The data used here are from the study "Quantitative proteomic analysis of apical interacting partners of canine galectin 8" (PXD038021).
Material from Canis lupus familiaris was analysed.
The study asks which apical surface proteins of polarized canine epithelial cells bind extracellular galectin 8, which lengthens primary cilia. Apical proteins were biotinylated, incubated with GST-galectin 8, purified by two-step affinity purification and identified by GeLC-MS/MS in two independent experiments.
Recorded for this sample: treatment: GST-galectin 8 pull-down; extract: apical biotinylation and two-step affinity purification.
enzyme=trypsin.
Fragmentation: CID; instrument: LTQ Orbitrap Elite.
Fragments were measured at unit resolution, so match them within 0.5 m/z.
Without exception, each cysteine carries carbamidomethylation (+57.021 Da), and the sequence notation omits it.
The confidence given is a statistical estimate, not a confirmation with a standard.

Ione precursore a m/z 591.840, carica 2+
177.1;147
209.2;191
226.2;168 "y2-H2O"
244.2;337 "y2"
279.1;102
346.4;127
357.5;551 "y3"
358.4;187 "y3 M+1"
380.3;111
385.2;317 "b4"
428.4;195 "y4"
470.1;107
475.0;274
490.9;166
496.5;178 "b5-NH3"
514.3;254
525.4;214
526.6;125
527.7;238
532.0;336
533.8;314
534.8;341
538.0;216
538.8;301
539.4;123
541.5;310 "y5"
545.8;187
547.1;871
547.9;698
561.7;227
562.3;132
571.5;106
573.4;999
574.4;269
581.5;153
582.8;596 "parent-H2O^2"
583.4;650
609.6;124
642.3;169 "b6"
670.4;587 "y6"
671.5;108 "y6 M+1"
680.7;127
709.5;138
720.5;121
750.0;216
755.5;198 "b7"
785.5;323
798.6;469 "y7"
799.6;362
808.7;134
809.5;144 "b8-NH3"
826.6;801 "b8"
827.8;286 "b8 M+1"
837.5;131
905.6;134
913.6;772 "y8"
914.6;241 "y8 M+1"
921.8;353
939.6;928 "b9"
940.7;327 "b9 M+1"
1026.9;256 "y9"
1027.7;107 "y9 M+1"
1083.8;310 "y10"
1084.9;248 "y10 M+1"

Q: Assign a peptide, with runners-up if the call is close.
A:
1. VGLDQELALPK (confidence 0.99)

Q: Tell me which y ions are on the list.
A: y2, y3, y4, y5, y6, y7, y8, y9 and y10.